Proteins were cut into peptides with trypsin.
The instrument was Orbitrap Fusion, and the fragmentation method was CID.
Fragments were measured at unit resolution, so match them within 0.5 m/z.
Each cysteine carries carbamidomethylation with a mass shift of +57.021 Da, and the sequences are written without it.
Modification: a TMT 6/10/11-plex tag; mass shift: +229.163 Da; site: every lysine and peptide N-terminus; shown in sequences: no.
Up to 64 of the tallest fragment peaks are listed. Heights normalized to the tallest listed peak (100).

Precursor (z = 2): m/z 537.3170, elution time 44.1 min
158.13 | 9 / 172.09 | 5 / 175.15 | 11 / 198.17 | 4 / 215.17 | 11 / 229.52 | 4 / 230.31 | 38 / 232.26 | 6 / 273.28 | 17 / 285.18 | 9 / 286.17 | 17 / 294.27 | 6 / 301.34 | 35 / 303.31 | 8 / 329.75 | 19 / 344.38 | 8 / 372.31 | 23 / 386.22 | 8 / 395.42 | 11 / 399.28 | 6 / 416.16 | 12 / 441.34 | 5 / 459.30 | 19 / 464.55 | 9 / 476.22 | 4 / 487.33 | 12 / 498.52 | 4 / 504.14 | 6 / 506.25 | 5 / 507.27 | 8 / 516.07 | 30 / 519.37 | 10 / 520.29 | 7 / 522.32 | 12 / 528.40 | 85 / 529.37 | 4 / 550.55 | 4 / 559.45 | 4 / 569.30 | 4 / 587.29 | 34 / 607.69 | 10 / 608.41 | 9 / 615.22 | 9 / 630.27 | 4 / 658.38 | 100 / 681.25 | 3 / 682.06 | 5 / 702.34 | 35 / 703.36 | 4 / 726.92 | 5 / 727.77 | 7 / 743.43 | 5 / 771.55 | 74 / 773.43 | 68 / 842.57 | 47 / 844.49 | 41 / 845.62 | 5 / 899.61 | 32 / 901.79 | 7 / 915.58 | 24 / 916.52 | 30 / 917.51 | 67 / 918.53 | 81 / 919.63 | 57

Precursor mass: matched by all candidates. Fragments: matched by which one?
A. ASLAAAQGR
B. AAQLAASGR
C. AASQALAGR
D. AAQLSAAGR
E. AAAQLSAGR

Answer: C
Matches among the b and y ions: 6 for A, 8 for B, 16 for C, 10 for D and 10 for E.

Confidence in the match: confident, 99%
Fragment annotation: 158.13 y1-NH3 | 175.15 y1 | 215.17 y2-NH3 | 232.26 y2 | 273.28 a1 | 285.18 y3-H2O | 286.17 y3-NH3 | 301.34 b1 | 303.31 y3 | 344.38 a2 | 372.31 b2 | 399.28 y4-NH3 | 416.16 y4 | 441.34 b3-H2O | 459.30 b3 | 487.33 y5 | 528.40 p-H2O^2 | 559.45 a4 | 569.30 b4-H2O | 587.29 b4 | 615.22 y6 | 658.38 b5 | 702.34 y7 | 703.36 y7 iso1 | 771.55 b6 | 773.43 y8 | 842.57 b7 | 899.61 b8